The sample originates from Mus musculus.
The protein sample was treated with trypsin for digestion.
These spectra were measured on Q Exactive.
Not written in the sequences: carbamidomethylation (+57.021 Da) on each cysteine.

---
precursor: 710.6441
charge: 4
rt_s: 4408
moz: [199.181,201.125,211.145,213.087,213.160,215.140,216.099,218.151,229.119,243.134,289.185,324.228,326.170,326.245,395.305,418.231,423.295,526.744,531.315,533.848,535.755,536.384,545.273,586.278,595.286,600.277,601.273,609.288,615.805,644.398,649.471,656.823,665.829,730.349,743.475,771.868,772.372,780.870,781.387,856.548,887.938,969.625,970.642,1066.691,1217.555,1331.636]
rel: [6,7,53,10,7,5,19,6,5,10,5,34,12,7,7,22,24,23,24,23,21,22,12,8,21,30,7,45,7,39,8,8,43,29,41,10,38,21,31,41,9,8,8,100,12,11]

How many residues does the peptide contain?
Its length is 26 residues.

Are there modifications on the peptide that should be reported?
No.

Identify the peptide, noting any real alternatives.
KAVMDHVSDSFLETNVPLLVLIEAAK
Certainty: very high, 99%
Other contenders: none in contention

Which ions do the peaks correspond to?
mz,ion
201.125,y2-NH3
211.145,internal PL
213.160,internal LV
215.140,internal LE-CO
216.099,internal TN
218.151,y2
243.134,internal LE
289.185,y3
324.228,internal PLL
326.245,internal LLV
418.231,y4
423.295,internal VPLL
526.744,b10-H2O^2+
531.315,y5
533.848,y10^2+
535.755,b10^2+
536.384,internal PLLVL
545.273,b5
600.277,b11-H2O^2+
609.288,b11^2+
644.398,y6
656.823,b12-H2O^2+
665.829,b12^2+
730.349,b13^2+
743.475,y7
771.868,b14-H2O^2+
772.372,b14-NH3^2+
780.870,b14^2+
781.387,b7
856.548,y8
969.625,y9
1066.691,y10
1217.555,b11